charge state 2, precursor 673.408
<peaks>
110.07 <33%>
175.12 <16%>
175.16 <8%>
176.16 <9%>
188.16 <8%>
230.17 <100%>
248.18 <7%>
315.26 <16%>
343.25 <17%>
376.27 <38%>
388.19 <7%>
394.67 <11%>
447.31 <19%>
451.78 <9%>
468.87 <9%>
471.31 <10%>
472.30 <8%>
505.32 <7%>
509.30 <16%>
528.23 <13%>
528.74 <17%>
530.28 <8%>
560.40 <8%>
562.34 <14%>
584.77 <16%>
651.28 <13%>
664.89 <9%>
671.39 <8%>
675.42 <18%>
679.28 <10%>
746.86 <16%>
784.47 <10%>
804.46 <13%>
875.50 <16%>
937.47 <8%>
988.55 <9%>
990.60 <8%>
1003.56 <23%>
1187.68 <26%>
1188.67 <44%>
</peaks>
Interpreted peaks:
- 230.17: whole tag
- 315.26: a1
- 343.25: b1
- 376.27: y1
- 471.31: b2
- 505.32: y2
- 562.34: y3
- 664.89: p-NH3++
- 671.39: b4
- 675.42: y4
- 784.47: b5
- 804.46: y5
- 875.50: y6
- 1003.56: y7
Proposed peptide: (tmt)-IQAELGEK(tmt)
Posterior probability: 0.99
Chemical formula: C54[13C]8H106N12[15N]2O18
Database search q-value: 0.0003
Organism: Felis catus
Measured neutral mass: 1344.801 Da

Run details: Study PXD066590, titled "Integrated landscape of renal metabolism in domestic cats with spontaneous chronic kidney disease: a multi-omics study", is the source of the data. Sample from Felis catus. Sample conditions: material: kidney cortex. The peptides come from proteins digested with trypsin. Instrument: Orbitrap Fusion Lumos.